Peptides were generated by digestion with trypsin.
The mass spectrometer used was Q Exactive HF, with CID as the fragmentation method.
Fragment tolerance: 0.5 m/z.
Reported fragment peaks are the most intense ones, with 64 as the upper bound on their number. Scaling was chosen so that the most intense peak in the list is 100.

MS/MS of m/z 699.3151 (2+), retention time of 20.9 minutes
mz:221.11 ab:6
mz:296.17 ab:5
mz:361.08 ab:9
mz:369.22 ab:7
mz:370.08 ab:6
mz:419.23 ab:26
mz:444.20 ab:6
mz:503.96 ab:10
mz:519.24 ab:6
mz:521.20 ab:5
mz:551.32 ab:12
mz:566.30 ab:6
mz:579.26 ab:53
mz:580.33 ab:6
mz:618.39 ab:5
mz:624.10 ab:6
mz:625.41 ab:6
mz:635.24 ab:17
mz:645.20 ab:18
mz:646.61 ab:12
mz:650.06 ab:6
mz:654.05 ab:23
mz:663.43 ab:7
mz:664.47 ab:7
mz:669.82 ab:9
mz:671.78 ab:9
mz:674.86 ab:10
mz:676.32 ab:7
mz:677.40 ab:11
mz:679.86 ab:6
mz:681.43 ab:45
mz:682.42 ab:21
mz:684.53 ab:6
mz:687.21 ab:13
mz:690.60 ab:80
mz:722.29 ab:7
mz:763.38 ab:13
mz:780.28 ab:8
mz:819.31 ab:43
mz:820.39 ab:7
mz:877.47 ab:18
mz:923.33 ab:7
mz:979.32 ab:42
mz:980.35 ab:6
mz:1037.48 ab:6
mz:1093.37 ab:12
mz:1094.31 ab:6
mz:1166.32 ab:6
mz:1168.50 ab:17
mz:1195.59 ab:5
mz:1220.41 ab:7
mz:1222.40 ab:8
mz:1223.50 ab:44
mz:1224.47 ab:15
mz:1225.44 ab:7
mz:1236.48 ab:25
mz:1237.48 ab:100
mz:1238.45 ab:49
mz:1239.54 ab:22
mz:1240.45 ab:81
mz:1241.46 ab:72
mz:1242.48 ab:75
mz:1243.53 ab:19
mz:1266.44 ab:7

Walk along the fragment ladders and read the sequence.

From precursor m/z 699.3151 and charge 2+, the neutral mass comes to 1396.616 Da.

y ions read from the C-terminal end; the starting point is water plus a proton (19.018):
y? 361.08: +342.06 = a gap that fits R + W (order open)
y? 521.20: +160.12 = C(+57.02)
y? 635.24: +114.04 = N
y? 722.29: +87.05 = S
y? 819.31: +97.02 = P
y? 979.32: +160.01 = C(+57.02)
Last y ion to MH+: 418.30 = N with the terminal +304.21

b series from the N-terminal end, starting value H+ (1.007):
b1 419.23: +418.22 = N with the terminal +304.21
b2 579.26: +160.03 = C(+57.02)
b3 676.32: +97.06 = P
b4 763.38: +87.06 = S
b5 877.47: +114.09 = N
b6 1037.48: +160.01 = C(+57.02)
b? 1223.50: +186.02 = a gap that fits W, or A + D, or E + G, or S + V (order open)
Interval from the last b ion to the full peptide (MH+ less H2O): 156.11 = R

What the steps support is (tmtpro)-NC(cam)PSNC(cam)<186.02>R; they leave the rest open.

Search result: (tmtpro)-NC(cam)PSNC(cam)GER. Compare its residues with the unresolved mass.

Gap 186.02 -> GE (186.064)
The whole peptide comes to 1396.615 Da, against 1396.616 measured.

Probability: 99%
Peak labels: 361.08 y3+ | 419.23 b1+ | 521.20 y4+ | 551.32 a2+ | 579.26 b2+ | 580.33 b2+ isotope | 635.24 y5+ | 676.32 b3+ | 690.60 precursor-H2O++ | 722.29 y6+ | 763.38 b4+ | 819.31 y7+ | 820.39 y7+ isotope | 877.47 b5+ | 979.32 y8+ | 980.35 y8+ isotope | 1037.48 b6+ | 1195.59 a8+ | 1223.50 b8+ | 1224.47 b8+ isotope